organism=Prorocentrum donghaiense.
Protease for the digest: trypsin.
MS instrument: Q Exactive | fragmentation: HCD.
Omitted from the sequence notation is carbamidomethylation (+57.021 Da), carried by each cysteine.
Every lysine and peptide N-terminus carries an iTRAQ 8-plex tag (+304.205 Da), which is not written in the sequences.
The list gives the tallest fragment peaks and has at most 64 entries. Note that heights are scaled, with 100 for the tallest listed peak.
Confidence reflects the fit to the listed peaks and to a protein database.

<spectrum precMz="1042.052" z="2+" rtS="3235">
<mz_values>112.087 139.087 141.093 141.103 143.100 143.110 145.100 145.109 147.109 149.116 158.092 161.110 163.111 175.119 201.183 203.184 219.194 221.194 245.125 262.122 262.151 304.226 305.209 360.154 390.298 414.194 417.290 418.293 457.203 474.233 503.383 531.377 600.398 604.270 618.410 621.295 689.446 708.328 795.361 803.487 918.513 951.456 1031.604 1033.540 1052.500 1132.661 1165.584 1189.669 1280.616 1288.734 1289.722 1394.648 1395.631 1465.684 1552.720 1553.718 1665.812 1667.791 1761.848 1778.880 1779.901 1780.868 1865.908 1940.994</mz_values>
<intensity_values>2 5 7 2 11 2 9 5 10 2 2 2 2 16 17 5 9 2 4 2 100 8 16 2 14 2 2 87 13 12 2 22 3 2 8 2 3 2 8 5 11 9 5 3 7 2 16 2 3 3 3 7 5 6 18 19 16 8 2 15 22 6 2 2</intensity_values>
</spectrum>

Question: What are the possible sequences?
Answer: LISANDLTGVSSFPDSR
Estimated confidence: very strong
Lower-ranked matches: none in contention

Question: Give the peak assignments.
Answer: 175.119 (y1), 262.151 (y2), 474.233 (y4), 621.295 (y5), 708.328 (y6), 795.361 (y7), 951.456 (y9), 1052.500 (y10), 1165.584 (y11), 1280.616 (y12), 1394.648 (y13), 1465.684 (y14), 1552.720 (y15), 1665.812 (y16), 418.293 (b1), 531.377 (b2), 618.410 (b3), 689.446 (b4), 803.487 (b5), 918.513 (b6), 1031.604 (b7), 1132.661 (b8), 1189.669 (b9), 1288.734 (b10), 158.092 (y1-NH3), 245.125 (y2-NH3), 360.154 (y3-NH3), 457.203 (y4-NH3), 604.270 (y5-NH3), 600.398 (b3-H2O), 390.298 (a1), 503.383 (a2), 1033.540 (parent-NH3++), 414.194 (int ANDL), 112.087 (imm. R-NH3), 1553.718 (y15 isotope)

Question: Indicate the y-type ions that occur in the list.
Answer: y1, y2, y4, y5, y6, y7, y9, y10, y11, y12, y13, y14, y15 and y16.

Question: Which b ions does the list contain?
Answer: b1, b2, b3, b4, b5, b6, b7, b8, b9 and b10.

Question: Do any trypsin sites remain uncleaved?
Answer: There are none.